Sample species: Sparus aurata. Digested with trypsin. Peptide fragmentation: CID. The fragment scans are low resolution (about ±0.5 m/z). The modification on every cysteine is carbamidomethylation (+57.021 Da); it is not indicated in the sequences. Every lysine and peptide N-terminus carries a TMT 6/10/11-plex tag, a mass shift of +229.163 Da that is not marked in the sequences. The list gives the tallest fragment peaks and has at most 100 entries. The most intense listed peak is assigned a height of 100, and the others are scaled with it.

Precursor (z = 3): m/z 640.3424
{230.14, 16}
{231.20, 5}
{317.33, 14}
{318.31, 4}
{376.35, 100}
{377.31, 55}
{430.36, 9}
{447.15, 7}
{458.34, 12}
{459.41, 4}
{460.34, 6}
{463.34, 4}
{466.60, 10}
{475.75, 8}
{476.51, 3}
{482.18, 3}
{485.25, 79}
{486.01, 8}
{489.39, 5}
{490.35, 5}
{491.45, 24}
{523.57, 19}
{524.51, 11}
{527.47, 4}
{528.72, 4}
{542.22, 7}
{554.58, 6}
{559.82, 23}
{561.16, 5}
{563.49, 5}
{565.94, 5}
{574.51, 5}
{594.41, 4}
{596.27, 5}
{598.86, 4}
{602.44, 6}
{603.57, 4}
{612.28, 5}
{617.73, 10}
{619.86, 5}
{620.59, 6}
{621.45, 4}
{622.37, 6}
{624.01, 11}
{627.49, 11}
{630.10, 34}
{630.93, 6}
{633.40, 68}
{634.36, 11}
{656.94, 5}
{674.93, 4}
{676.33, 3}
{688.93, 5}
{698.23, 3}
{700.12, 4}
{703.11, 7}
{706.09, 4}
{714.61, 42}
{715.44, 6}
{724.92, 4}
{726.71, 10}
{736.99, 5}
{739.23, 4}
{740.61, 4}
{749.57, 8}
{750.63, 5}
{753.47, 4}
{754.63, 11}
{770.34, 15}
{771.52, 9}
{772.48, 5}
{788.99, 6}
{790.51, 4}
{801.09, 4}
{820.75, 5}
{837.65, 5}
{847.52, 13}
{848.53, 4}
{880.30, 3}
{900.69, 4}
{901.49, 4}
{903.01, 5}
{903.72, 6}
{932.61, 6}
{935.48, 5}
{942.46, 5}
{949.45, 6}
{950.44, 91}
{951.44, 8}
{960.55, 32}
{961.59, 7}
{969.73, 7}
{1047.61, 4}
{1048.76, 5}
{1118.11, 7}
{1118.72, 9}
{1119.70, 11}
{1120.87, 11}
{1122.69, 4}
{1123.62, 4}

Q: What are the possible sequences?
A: VEDYTLPAYFDK, probability 99%

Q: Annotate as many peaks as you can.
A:
mz,ion
376.35,y_1
491.45,y_2
485.25,y_6^2+
458.34,b_2
950.44,b_6
475.75,b_6^2+
1047.61,b_7
1118.72,b_8
559.82,b_8^2+
714.61,b_10^2+
430.36,a_2
459.41,b_2 isotope
951.44,b_6 isotope

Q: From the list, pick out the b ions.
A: b2, b6, b7, b8 and b10.